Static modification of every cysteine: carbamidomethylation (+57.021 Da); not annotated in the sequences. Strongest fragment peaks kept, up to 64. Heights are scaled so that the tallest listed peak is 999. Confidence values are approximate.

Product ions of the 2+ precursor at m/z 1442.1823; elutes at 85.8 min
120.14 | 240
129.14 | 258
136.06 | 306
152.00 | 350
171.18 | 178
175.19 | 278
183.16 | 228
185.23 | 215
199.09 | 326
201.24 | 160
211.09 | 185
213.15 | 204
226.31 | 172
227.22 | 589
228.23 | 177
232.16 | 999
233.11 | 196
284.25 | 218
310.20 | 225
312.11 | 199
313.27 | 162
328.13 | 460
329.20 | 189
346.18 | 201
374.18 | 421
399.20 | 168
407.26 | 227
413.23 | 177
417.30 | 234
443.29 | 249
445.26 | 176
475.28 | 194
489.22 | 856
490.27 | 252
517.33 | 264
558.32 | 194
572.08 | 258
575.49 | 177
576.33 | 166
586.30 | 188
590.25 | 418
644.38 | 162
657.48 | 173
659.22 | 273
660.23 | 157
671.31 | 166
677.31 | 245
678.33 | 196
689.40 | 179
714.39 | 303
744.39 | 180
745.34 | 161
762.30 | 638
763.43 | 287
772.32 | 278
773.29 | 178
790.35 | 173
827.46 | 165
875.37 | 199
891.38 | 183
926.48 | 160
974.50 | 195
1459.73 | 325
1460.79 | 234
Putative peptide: TPEFDSLFSGDPIW[+15.9949]ATEVIGGMGLDGR
Probability: 0.75
Runners-up: TPEFDSLFSGDPIWATEVIGGM[+15.9949]GLDGR - 0.10; TPEFDSLFSGDP[+15.9949]IWATEVIGGMGLDGR - 0.05
Too few site-determining ions to place the modification firmly.
Protein: PFL-like enzyme TdcE (tdcE, P42632) | Position in protein: 325-351 | Observed mass: 2882.350 Da
Labelled peaks, assuming the first:
y1: 175.19
y2: 232.16
y5: 517.33
y8: 762.30
y9: 875.37
y10: 974.50
b2: 199.09
b3: 328.13
b4: 475.28
b5: 590.25
b6: 677.31
b7: 790.35
y4-NH3: 443.29
y8-H2O: 744.39
b3-H2O: 310.20
b6-H2O: 659.22
b7-H2O: 772.32
a2: 171.18
immonium F: 120.14
y8 isotope: 763.43
b7-H2O isotope: 773.29

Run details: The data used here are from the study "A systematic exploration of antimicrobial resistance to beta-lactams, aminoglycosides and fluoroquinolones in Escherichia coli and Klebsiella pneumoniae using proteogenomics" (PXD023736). The sample originates from Escherichia coli. Conditions of this sample: material: cell pellet; medium: Mueller-Hinton II broth; time: overnight culture. Proteolysis: trypsin. Acquisition: HCD on Orbitrap Fusion Lumos. Fragment masses are of low resolution, good to about 0.5 m/z.